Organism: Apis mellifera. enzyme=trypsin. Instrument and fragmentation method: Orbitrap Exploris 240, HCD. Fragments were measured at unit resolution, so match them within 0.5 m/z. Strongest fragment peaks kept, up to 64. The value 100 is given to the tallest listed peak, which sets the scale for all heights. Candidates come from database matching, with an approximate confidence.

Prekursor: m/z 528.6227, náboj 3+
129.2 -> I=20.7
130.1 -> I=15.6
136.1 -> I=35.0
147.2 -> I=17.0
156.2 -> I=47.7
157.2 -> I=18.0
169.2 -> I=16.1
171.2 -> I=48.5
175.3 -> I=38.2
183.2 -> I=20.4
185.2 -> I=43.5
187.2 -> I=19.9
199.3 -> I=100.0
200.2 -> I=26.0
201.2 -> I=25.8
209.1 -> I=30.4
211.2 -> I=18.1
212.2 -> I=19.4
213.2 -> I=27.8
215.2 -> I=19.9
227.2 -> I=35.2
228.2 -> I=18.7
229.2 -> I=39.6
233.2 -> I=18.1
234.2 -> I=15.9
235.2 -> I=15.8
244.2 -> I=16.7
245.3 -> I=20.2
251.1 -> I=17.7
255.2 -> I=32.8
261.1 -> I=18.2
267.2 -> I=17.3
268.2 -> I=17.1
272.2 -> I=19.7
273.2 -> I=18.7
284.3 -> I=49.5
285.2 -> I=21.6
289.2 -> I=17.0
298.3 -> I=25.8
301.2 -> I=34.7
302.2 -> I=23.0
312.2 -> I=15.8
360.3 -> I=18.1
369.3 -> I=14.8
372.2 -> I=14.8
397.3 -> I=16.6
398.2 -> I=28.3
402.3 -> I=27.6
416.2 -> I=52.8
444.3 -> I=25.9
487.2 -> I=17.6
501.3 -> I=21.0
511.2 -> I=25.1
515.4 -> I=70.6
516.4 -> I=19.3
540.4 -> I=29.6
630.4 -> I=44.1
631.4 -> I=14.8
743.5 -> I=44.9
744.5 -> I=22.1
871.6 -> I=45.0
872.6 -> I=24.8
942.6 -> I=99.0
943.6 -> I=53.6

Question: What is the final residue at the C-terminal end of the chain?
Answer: Arginine, R.

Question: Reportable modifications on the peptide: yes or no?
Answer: No modifications to list.

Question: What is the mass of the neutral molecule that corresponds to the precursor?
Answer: 1582.846 Da, where the mass equals 3 times (m/z − 1.00728).

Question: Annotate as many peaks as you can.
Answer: y1 at 175.3, y2 at 289.2, y3 at 402.3, y4 at 515.4, y5 at 630.4, y6 at 743.5, y6^2 at 372.2, y7 at 871.6, y8 at 942.6, y9^2 at 540.4, b2 at 227.2, y2-NH3 at 272.2, a2 at 199.3, Imm-Y at 136.1, y4 isotope at 516.4, y5 isotope at 631.4, y6 isotope at 744.5, y7 isotope at 872.6, y8 isotope at 943.6

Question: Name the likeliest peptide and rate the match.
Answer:
  ILDYHAQIDIINR (confident)

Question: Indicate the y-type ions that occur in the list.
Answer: y1, y2, y3, y4, y5, y6, y7, y8 and y9.

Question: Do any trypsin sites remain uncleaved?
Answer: No missed sites.

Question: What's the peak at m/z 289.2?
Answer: What appears at m/z 289.2 is y2, namely the last 2 residues (NR), charge 1+.

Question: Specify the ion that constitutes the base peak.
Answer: m/z 199.3 is a2: the first 2 residues (IL), charge 1+, minus CO.